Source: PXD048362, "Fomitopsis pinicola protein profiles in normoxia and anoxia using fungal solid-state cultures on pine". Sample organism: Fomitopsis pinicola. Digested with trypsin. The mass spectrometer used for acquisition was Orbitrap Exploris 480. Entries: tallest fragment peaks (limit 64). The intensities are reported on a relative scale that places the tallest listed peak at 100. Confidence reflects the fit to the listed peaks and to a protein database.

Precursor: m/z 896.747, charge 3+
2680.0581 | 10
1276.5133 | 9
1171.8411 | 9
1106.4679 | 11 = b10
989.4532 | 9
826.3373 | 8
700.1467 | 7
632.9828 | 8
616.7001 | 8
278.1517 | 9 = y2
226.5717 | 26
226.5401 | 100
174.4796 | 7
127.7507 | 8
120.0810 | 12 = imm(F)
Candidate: VAERGDDDFTVADLDGM[+15.9949]QFGIAAMK (50%) or VAERGDDDFTVADLDGMQFGIAAM[+15.9949]K (10%)
Too few site-determining ions to place the modification firmly.